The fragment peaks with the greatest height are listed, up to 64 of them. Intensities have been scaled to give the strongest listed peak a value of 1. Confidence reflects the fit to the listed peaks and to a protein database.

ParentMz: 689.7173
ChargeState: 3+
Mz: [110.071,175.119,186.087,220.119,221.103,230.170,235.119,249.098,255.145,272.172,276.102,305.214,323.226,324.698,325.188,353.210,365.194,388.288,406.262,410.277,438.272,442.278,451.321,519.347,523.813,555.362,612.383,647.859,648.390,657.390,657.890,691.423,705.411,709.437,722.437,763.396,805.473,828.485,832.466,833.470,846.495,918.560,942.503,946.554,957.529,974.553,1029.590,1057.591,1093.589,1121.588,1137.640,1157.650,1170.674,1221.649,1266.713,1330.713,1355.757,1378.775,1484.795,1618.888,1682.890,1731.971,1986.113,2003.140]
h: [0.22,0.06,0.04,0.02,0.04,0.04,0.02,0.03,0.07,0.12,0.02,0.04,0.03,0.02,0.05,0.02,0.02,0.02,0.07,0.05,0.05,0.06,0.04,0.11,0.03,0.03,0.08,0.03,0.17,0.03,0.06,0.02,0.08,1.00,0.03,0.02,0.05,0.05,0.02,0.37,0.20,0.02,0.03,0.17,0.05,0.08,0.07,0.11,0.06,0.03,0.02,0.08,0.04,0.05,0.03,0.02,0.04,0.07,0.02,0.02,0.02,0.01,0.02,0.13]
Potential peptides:
- [TMTpro]-TLEGQLM[Oxidation]QHPGLGIPR | almost certain
Mods: a TMTpro tag on the N-terminus and oxidation on M7 | Chemical formula: C84[13C]7H152N24[15N]2O26S | Calculated monoisotopic mass: 2066.1267 Da | Precursor error: +1.6 ppm | Cleavages seen: 15 of 15 | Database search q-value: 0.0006 | Source protein: Unconventional myosin-XVIIIa (Myo18a, Q9JMH9) | Position in protein: 171-186 | Stretches of unproven order: none
Peak identities:
  110.07 immonium H
  175.12 y1
  186.09 internal GQ
  235.12 internal HP
  255.15 y2-NH3
  272.17 y2
  276.10 internal M[Oxidation]Q
  305.21 whole tag
  325.19 internal PGLG
  406.26 b1
  438.27 internal PGLGI
  442.28 y4
  519.35 b2
  555.36 y5
  612.38 y6
  648.39 b3
  705.41 b4
  709.44 y7
  805.47 a5
  833.47 b5
  846.50 y8
  918.56 a6
  946.55 b6
  957.53 y9-NH3
  974.55 y9
  1029.59 b7-CH4SO
  1057.59 y10-CH4SO
  1093.59 b7
  1121.59 y10
  1157.65 b8-CH4SO
  1170.67 y11-CH4SO
  1221.65 b8
  1355.76 y13-CH4SO
  1484.80 y14-CH4SO
  1618.89 b13-CH4SO
  1682.89 b13
  1731.97 b14-CH4SO

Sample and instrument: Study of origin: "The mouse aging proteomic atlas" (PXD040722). The biological material was derived from Mus musculus. Recorded for this sample: strain: C57BL/6J; genotype: wild type; mixed in run: ages 6, 15, 24 and 30 months. The proteins had been digested by trypsin. The instrument in this experiment was Orbitrap Fusion Lumos.